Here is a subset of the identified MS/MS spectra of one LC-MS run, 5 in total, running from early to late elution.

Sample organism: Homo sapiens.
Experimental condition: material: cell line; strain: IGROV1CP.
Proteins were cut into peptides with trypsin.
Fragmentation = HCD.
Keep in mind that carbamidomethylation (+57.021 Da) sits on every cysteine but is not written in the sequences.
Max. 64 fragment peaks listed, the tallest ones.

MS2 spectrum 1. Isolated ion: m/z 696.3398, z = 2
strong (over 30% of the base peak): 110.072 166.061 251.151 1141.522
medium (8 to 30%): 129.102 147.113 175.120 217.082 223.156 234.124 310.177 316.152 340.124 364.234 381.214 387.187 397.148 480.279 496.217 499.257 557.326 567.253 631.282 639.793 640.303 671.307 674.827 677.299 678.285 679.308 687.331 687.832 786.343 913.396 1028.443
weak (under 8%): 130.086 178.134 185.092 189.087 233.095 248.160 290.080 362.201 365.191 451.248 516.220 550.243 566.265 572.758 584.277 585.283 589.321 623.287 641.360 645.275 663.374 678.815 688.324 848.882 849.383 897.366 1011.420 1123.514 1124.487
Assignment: LHLNQN(deam)GDHNTK
Conf.: almost certain, 99%
Next best: -
Modifications: deamidation on N6; Matched intensity: 52%; Protein: COMM domain-containing protein 2 (COMMD2, Q86X83)
Identified fragments: b2 = 251.151, imm. H = 110.072, y10 = 1141.522, y11^2 = 639.793, a2 = 223.156, b3 = 364.234, y9 = 1028.443, y1-H2O = 129.102, y7 = 786.343, precursor-NH3^2 = 687.832, precursor-H2O^2 = 687.331, y4 = 499.257, y1 = 147.113, y6 = 671.307, y11-NH3^2 = 631.282, y3 = 362.201, b10^2 = 572.758, y9-NH3 = 1011.420, y10-NH3 = 1124.487, y8-NH3 = 897.366, b11^2 = 623.287, y10-H2O = 1123.514, y1-NH3 = 130.086, y2 = 248.160, HLN internal = 365.191

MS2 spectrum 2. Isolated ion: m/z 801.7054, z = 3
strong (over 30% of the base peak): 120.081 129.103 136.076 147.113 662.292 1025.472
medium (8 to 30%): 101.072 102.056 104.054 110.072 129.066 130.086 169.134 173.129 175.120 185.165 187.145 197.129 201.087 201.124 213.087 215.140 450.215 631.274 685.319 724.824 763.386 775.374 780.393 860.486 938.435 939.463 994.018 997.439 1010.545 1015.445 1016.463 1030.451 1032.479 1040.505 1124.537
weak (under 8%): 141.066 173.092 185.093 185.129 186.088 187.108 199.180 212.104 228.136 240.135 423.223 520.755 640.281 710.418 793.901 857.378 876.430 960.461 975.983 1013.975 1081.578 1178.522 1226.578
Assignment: ANIRDN(deam)GDGTYTVSYLPDMSGR
Conf.: almost certain, 98%
Next best: -
Modifications: deamidation on N6; Matched intensity: 48%; Protein: Filamin-C (FLNC, Q14315)
Identified fragments: imm. Y = 136.076, y6 = 662.292, y9 = 1025.472, y7 = 775.374, b12-H2O^2 = 631.274, TV-CO internal = 173.129, y1 = 175.120, y8 = 938.435, TV internal = 201.124, y4 = 450.215, PD internal = 213.087, b10-H2O = 997.439, b10 = 1015.445, y10 = 1124.537, imm. M = 104.054, b6 = 685.319, b14-NH3^2 = 724.824, VS internal = 187.108, PD-CO internal = 185.093, b2 = 186.088, b8 = 857.378, b11 = 1178.522, b12^2 = 640.281, b4^2 = 228.136

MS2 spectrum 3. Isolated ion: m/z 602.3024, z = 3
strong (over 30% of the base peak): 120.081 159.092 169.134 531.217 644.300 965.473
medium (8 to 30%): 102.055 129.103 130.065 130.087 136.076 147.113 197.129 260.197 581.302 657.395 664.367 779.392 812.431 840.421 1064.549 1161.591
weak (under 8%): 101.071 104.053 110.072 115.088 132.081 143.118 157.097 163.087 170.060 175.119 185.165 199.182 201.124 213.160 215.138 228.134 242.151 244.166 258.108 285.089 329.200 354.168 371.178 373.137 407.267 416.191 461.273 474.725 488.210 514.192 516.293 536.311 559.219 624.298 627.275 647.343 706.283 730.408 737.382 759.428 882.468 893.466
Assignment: (carb)-RTDDIPVWDQEFLK
Conf.: almost certain, 99%
Next best: -
Modifications: carbamylation on the N-terminus; Matched intensity: 78%; Protein: S-phase kinase-associated protein 1 (SKP1, P63208)
Identified fragments: b5 = 644.300, b4 = 531.217, imm. F = 120.081, y7 = 965.473, imm. W = 159.092, PV-CO internal = 169.134, y1 = 147.113, y1-H2O = 129.103, b7 = 840.421, y6 = 779.392, PV internal = 197.129, a7 = 812.431, y8 = 1064.549, y1-NH3 = 130.087, y9 = 1161.591, y9^2 = 581.302, y5 = 664.367, imm. E = 102.055, y2 = 260.197, y3 = 407.267, y7-NH3^2 = 474.725, b5-NH3 = 627.275, DQE internal = 373.137, y4 = 536.311, y5-NH3 = 647.343, imm. Q = 101.071, b4-NH3 = 514.192, WDQE internal = 559.219, b3 = 416.191, b6^2 = 371.178, QE internal = 258.108

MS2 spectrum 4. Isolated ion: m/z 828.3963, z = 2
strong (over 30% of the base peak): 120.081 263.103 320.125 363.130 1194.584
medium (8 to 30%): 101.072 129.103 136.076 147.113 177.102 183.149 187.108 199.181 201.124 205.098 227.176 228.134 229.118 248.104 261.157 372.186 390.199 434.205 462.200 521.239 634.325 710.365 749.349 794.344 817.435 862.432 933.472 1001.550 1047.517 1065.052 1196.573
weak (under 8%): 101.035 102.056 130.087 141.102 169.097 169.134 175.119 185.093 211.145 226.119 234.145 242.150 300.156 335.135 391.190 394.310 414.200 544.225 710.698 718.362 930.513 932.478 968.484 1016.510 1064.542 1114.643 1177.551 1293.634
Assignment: (carb)-GFDVFNALDLMENK
Conf.: almost certain, 99%
Next best: -
Modifications: carbamylation on the N-terminus; Matched intensity: 64%
Identified fragments: b3 = 363.130, imm. F = 120.081, y10 = 1194.584, FD internal = 263.103, b4 = 462.200, LD-CO internal = 201.124, b2 = 248.104, y9 = 1047.517, y1-H2O = 129.103, LD internal = 229.118, y4 = 521.239, y2 = 261.157, y5 = 634.325, y6 = 749.349, b7 = 794.344, y8 = 933.472, y7 = 862.432, y1 = 147.113, y3 = 390.199, a4 = 434.205, y3-H2O = 372.186, y1-NH3 = 130.087, ALD internal = 300.156, NALD internal = 414.200, a3 = 335.135, y10-NH3 = 1177.551, b1 = 101.035, imm. E = 102.056

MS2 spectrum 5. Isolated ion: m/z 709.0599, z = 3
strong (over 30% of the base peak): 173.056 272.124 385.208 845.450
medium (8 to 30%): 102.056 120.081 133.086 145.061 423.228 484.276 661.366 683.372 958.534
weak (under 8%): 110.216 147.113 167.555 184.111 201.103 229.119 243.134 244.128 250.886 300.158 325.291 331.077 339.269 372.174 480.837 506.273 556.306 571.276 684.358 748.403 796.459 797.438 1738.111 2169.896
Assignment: (carb)-EVLVQALEELLPSPNFGVK
Conf.: almost certain, 99%
Next best: -
Modifications: carbamylation on the N-terminus; Matched intensity: 80%; Protein: Hepatocyte nuclear factor 1-beta (HNF1B, P35680)
Identified fragments: y8 = 845.450, b1 = 173.056, b2 = 272.124, b3 = 385.208, y6 = 661.366, b6 = 683.372, y8^2 = 423.228, b4 = 484.276, y9 = 958.534, imm. E = 102.056, a1 = 145.061, imm. F = 120.081, LEE internal = 372.174, y7 = 748.403, a2 = 244.128, y1 = 147.113, b7 = 796.459, LE internal = 243.134